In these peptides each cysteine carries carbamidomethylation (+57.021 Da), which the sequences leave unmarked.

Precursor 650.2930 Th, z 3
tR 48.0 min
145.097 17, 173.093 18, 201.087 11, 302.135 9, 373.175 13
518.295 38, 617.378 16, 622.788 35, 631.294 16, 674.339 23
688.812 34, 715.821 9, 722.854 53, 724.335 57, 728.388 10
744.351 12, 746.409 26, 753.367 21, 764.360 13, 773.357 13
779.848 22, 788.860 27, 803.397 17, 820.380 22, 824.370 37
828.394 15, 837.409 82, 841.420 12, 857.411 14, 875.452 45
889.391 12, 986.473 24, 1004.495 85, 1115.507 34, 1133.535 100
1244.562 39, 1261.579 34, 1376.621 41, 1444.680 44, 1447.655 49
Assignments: a2 (145.097); b2 (173.093); int(AE) (201.087); b3 (302.135); b4 (373.175); y4 (518.295); y10-NH3²⁺ (622.788); y10²⁺ (631.294); y11²⁺ (688.812); y12-NH3²⁺ (715.821); y12²⁺ (724.335); y6-H2O (728.388); y6 (746.409); y13-H2O²⁺ (779.848); y13²⁺ (788.860); y14²⁺ (824.370); y7 (875.452); y8-H2O (986.473); y8 (1004.495); y9-H2O (1115.507); y9 (1133.535); y10-NH3 (1244.562); y10 (1261.579); y11 (1376.621); y12 (1447.655)
Leading candidate: TAEAEADQEEEEVKQDK
Estimated probability: 0.99
Not ruled out: n/a
Mods: none
Elemental formula: C78H125N21O37
Theoretical neutral mass: 1947.8545 Da
Intensity explained: 69%
Bond coverage: 11 of 16
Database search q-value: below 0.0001
Source protein: Protein MAK16 homolog (BN1205_001890, B6KHK4)
Position in protein: 186-202
Stretches of unproven order: T1-A2, E12-V13, K14-K17

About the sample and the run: The study's record names Homo sapiens and Toxoplasma gondii RH. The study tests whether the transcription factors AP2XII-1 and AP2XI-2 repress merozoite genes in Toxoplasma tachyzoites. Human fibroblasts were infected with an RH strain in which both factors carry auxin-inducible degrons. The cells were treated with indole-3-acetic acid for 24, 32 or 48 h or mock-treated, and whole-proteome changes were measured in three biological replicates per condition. Sample conditions: strain: RH AP2XII-1 mAID / AP2XI-2 mAID; material: infected human foreskin fibroblast cells; genotype: AP2XII-1 and AP2XI-2 conditional double knockdown (auxin-inducible degron); treatment: indole-3-acetic acid (AP2 depletion); time: 48 h; medium: DMEM with 10% fetal bovine serum. Digestion enzyme: trypsin. Measurements were performed with Q Exactive HF as the instrument.